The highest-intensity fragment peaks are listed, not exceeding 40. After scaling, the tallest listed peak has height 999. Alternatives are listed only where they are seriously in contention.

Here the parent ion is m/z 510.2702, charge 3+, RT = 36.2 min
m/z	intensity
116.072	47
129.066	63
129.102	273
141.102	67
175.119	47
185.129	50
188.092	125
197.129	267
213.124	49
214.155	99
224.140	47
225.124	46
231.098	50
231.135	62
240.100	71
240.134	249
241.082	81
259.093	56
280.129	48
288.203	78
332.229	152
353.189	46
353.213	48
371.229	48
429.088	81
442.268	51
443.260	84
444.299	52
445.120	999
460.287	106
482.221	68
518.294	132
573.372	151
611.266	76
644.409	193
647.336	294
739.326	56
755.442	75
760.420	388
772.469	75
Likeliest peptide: QLEEEQQALQK(cam)K 0.40 or anything else 0.60
Measured neutral mass: 1527.789 Da
Identified fragments:
116.072	47	unknown
129.066	63	unknown
129.102	273	y1-H2O
141.102	67	unknown
175.119	47	unknown
185.129	50	unknown
188.092	125	unknown
197.129	267	unknown
213.124	49	unknown
214.155	99	a2
224.140	47	b2-H2O
225.124	46	b2-NH3
231.098	50	unknown
231.135	62	unknown
240.100	71	unknown
240.134	249	unknown
241.082	81	unknown
259.093	56	unknown
280.129	48	unknown
288.203	78	unknown
332.229	152	y2
353.189	46	unknown
353.213	48	unknown
371.229	48	unknown
429.088	81	unknown
442.268	51	unknown
443.260	84	y3-NH3
444.299	52	unknown
445.120	999	unknown
460.287	106	y3
482.221	68	b4-H2O
518.294	132	unknown
573.372	151	y4
611.266	76	b5-H2O
644.409	193	y5
647.336	294	unknown
739.326	56	b6-H2O
755.442	75	y6-NH3
760.420	388	unknown
772.469	75	y6

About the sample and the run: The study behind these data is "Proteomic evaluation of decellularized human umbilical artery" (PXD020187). In terms of species, the sample is from Homo sapiens. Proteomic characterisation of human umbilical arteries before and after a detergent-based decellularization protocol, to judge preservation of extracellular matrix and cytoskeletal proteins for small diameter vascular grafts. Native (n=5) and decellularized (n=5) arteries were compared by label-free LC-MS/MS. Tissue solubilised in urea/thiourea/CHAPS buffer, filter-aided reduction, alkylation and trypsin digestion; nanoLC C18 (50 cm) 240 min gradient on Orbitrap Elite, positive ESI, top-10 HCD, label-free. Sample details: material: umbilical artery; treatment: native (not decellularized). Digest: trypsin. Fragmentation method: HCD.